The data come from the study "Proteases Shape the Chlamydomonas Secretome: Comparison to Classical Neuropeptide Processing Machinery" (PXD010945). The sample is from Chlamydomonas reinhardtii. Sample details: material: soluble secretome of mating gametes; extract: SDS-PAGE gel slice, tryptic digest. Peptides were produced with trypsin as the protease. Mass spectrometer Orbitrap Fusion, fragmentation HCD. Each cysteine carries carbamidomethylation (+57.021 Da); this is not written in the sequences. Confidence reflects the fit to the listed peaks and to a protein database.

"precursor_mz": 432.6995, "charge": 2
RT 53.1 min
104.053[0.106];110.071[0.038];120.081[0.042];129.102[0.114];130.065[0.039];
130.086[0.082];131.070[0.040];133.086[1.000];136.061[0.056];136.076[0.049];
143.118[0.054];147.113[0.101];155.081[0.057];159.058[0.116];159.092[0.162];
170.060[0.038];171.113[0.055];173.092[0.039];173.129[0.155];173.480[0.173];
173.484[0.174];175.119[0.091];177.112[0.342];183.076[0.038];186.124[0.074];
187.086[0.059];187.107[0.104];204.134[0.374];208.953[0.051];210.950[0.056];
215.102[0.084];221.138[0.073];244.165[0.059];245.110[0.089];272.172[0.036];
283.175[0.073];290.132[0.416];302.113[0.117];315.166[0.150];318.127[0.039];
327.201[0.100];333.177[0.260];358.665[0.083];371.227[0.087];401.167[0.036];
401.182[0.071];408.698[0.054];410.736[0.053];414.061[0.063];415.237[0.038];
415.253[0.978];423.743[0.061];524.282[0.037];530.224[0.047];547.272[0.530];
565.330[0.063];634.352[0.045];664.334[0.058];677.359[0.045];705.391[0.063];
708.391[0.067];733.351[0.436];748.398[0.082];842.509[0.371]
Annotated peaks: y1 +K 147.113 | y2 +G 204.134 | y3 +E 333.177 | y5 +DV 547.272 | y6 +W 733.351 | b2 +MW 318.127 | y1-H2O 129.102 | y1-NH3 130.086 | y2-H2O 186.124 | y2-NH3 187.107 | y3-H2O 315.166 | y6-NH3++ 358.665 | a2 290.132 | internal DVEG 401.167 | internal WDV 401.182 | internal WDVE 530.224 | imm M 104.053 | imm W 159.092
Hits: {"MWDVEGK": "99%"}
Modifications: none
Formula: C38H57N9O12S
Calculated monoisotopic mass: 863.3847 Da
Explained intensity: 36%
Backbone bonds with an ion: 5 of 6
From protein: acetylornithine transaminase (ARG9, A8J933)
Location: 84-90
Protein's organism: Chlamydomonas reinhardtii
Residues whose order the peaks leave open: D3-V4